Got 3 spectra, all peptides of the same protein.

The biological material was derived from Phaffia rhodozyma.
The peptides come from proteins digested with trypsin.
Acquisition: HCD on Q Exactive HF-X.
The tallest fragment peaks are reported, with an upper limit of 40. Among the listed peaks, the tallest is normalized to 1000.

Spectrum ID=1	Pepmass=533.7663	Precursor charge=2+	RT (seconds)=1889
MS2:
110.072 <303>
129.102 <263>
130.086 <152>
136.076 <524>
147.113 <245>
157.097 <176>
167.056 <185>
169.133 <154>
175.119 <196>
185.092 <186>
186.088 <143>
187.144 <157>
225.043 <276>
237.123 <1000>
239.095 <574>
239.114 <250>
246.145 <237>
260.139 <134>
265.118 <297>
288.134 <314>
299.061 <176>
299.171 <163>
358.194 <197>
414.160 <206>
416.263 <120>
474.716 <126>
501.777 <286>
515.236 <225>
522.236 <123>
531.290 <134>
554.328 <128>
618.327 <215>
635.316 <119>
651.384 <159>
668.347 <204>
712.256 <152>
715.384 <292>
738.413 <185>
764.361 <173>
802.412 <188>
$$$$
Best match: TYSPPLNM[Oxidation]K 0.98
Annotation: 129.102 [y1-H2O] | 130.086 [y1-NH3] | 136.076 [immonium Y] | 147.113 [y1] | 237.123 [a2] | 265.118 [b2] | 358.194 [y6^2] | 554.328 [y5-CH4SO] | 618.327 [y5] | 651.384 [y6-CH4SO] | 715.384 [y6] | 738.413 [y7-CH4SO] | 802.412 [y7]

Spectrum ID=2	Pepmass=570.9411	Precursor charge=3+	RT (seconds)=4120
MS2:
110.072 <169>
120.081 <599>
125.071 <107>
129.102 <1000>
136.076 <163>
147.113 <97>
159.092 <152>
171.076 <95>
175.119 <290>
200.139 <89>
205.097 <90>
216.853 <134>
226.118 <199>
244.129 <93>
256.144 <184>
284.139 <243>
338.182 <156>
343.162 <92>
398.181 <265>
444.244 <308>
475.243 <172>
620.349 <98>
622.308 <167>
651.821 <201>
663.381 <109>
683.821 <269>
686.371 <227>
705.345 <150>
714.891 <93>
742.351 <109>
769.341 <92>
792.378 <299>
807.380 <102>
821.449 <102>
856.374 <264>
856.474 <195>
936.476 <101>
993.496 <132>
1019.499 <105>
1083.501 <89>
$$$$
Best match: TDKPWNISM[Oxidation]FHYR 0.99
Annotation: 110.072 [immonium H] | 120.081 [immonium F] | 136.076 [immonium Y] | 159.092 [immonium W] | 175.119 [y1] | 338.182 [y2] | 398.181 [internal-PWN] | 475.243 [y3] | 622.308 [y4] | 651.821 [y10-CH4SO^2] | 683.821 [y10^2] | 705.345 [y5-CH4SO] | 742.351 [b6] | 769.341 [y5] | 792.378 [y6-CH4SO] | 856.374 [y6] | 1019.499 [y8-CH4SO] | 1083.501 [y8]

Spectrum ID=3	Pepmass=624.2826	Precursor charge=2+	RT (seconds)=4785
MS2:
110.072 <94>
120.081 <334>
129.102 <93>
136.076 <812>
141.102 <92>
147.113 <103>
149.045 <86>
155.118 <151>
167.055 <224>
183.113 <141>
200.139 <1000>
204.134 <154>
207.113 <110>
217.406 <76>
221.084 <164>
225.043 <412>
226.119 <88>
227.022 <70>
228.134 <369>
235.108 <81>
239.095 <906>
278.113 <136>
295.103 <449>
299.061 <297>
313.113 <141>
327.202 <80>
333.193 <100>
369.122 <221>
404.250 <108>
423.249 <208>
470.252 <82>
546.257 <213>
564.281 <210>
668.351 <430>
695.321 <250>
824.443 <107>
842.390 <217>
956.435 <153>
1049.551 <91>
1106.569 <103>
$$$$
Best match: GAYNFMC[Carbamidomethyl]SLGK 0.99
Annotation: 120.081 [immonium F] | 129.102 [y1-H2O] | 136.076 [immonium Y] | 147.113 [y1] | 204.134 [y2] | 404.250 [y4] | 564.281 [y5] | 695.321 [y6] | 842.390 [y7] | 956.435 [y8]
Probably mixed in: NIVSFTTGPQGVPTHWK, 3+, precursor 623.66. Ions: 228.134 [b2] | 327.202 [b3] | 333.193 [y2] | 470.252 [y3] | 668.351 [y5] | 824.443 [y7] | 1049.551 [y9] | 1106.569 [y10]

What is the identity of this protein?
Threonine dehydratase (A0A0F7SN58).

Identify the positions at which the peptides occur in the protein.
TYSPPLNMK (66-74), GAYNFMCSLGK (109-119), TDKPWNISMFHYR (522-534).

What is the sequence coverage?
Out of 583 residues, 33; that is 6%.